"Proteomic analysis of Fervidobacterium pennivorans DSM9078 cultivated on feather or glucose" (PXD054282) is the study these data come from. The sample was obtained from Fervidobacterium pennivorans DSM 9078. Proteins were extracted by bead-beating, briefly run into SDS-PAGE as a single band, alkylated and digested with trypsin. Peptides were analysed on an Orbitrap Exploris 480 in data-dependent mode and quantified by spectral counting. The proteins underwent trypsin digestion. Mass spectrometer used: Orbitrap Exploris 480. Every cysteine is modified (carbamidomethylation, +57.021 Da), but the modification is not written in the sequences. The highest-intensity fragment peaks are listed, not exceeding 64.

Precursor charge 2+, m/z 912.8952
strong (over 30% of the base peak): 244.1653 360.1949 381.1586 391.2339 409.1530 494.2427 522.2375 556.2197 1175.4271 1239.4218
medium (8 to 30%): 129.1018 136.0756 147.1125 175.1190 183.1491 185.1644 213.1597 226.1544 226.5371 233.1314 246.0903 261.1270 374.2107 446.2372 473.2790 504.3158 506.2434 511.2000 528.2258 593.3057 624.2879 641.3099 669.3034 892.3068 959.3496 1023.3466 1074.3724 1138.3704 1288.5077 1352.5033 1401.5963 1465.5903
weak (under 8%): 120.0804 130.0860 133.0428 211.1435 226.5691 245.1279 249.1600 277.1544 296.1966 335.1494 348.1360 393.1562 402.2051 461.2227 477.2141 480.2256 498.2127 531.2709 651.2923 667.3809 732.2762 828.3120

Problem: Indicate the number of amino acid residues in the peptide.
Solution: A total of 14 residues.

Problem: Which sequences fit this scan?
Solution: VLM[Oxidation]LITDMCSM[Oxidation]YCR (0.99)

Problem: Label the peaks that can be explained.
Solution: y1 at 175.12 | y2 at 335.15 | y3 at 498.21 | y5 at 732.28 | y6 at 892.31 | y7 at 1023.35 | y8 at 1138.37 | y9 at 1239.42 | y10 at 1352.50 | y11 at 1465.59 | b2 at 213.16 | b3 at 360.19 | b4 at 473.28 | y6-CH4SO at 828.31 | y7-CH4SO at 959.35 | y8-CH4SO at 1074.37 | y9-CH4SO at 1175.43 | y10-CH4SO at 1288.51 | y11-CH4SO at 1401.60 | b3-CH4SO at 296.20 | a2 at 185.16 | internal LM[Oxidation]L at 374.21 | imm. C(cam) at 133.04 | imm. Y at 136.08

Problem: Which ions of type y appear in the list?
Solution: y1, y2, y3, y5, y6, y7, y8, y9, y10 and y11.